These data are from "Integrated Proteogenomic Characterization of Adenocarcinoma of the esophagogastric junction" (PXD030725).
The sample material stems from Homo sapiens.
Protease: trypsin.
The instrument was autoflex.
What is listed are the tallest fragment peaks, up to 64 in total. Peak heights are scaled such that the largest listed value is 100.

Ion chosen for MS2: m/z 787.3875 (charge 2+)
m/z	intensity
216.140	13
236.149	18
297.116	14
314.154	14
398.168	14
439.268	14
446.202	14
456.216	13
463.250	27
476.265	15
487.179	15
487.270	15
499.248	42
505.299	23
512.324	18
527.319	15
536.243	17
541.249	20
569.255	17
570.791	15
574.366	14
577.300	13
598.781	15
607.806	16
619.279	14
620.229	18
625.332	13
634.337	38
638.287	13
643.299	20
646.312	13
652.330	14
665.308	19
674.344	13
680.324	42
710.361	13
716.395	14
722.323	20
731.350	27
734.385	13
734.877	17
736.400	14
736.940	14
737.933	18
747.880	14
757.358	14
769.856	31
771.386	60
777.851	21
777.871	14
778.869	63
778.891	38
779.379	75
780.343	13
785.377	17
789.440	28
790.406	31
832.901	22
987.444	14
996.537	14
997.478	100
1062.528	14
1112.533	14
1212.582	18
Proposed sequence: ITFTNPEHASVAMR
Reliability: confident
Modifications: none
Calculated mass: 1572.7719 Da
Error: -7.2 ppm
Explained intensity: 32%
Bonds covered: 8 of 13
Residues whose order the peaks leave open: I1-T2, A9-S10, V11-R14
Assigned peaks: b4+ at 463.250, y4+ at 476.265, y9++ at 499.248, b10-NH3++ at 541.249, b5+ at 577.300, y6+ at 634.337, b6+ at 674.344, y12++ at 680.324, y7+ at 771.386, prec-NH3++ at 778.891, b7-H2O+ at 785.377, y9+ at 997.478, y11+ at 1212.582